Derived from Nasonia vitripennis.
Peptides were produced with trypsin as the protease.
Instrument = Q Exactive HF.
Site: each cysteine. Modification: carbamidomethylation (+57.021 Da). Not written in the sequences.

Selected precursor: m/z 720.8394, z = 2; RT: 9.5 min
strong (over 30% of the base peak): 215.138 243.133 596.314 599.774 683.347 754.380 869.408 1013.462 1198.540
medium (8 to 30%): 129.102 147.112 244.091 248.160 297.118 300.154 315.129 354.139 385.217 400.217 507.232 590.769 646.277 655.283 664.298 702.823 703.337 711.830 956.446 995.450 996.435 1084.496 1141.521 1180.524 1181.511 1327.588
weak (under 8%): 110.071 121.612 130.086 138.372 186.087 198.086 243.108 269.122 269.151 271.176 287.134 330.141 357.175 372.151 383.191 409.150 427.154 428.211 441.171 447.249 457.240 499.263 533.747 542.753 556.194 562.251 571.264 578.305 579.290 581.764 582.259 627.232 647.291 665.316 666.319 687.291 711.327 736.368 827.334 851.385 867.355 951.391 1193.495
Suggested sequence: IEGGAGSDASPNHTK
Confidence in the match: 99%
Also possible: none close
Modified residues: none | Error: +0.1 ppm | Explained intensity: 87% | Cleavages seen: 14 of 14 | Precursor neutral mass: 1439.664 Da | Order taken from the database: none
Ion assignments:
147.112 → y1
248.160 → y2
385.217 → y3
499.263 → y4
596.314 → y5
683.347 → y6
754.380 → y7
869.408 → y8
956.446 → y9
1013.462 → y10
507.232 → y10^2+
1084.496 → y11
542.753 → y11^2+
1141.521 → y12
571.264 → y12^2+
1198.540 → y13
599.774 → y13^2+
1327.588 → y14
664.298 → y14^2+
243.133 → b2
300.154 → b3
357.175 → b4
428.211 → b5
687.291 → b8
129.102 → y1-18
130.086 → y1-17
578.305 → y5-18
579.290 → y5-17
666.319 → y6-17
736.368 → y7-18
995.450 → y10-18
996.435 → y10-17
533.747 → y11-18^2+
1180.524 → y13-18
1181.511 → y13-17
590.769 → y13-18^2+
655.283 → y14-18^2+
215.138 → a2
400.217 → a5
711.830 → precursor-18^2+
186.087 → int. GGA
243.108 → int. GGAG
244.091 → int. EGG
315.129 → int. EGGA
110.071 → H immonium